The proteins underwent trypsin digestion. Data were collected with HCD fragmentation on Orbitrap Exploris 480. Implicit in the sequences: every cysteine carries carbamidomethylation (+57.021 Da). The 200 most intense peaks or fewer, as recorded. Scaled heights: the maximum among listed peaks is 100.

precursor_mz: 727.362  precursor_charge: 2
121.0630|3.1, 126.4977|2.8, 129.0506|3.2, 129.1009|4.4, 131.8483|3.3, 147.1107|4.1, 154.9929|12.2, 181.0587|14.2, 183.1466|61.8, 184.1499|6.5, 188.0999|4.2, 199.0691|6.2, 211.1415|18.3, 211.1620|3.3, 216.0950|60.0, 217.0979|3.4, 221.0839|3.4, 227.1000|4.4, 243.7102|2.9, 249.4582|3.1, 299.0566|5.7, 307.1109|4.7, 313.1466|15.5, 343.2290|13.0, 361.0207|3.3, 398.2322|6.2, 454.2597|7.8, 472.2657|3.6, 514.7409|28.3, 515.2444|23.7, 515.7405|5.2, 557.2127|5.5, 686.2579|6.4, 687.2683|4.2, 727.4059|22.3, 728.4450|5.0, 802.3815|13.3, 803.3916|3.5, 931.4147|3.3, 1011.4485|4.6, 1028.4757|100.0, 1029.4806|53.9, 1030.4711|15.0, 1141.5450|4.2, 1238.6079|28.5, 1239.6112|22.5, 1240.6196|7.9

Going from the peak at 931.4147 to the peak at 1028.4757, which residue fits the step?
That is a gap of 97.0610, so it matches proline (P) (residue mass 97.0528).

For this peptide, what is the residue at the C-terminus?
Lysine, symbol K.

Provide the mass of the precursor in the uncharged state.
1452.709 Da; that is (m/z − 1.00728) times 2.

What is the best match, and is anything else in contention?
SQPIPETNDEPVK 99%

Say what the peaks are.
y1 147.1107, y3 343.2290, y4 472.2657, y7 802.3815, y8 931.4147, y9 1028.4757, y9 2+ 514.7409, y11 1238.6079, b2 216.0950, b3 313.1466, y1-H2O 129.1009, y4-H2O 454.2597, y9-NH3 1011.4485, b2-NH3 199.0691, a2 188.0999, internal PI-CO 183.1466, internal PI 211.1415, internal PE 227.1000, internal PETND 557.2127, internal PETNDE 686.2579, internal PI-CO 13C 184.1499, b2 13C 217.0979, y9 2+ 13C 515.2444, y7 13C 803.3916, y9 13C 1029.4806, y11 13C 1239.6112, y11 13C2 1240.6196

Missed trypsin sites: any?
No missed sites.

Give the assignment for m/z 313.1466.
The identity of the m/z 313.1466 peak is b3: the first 3 residues (SQP), charge 1+.

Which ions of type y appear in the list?
y1, y3, y4, y7, y8, y9 and y11.

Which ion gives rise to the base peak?
mz=1028.4757; ion=y9; description=the last 9 residues (PETNDEPVK), charge 1+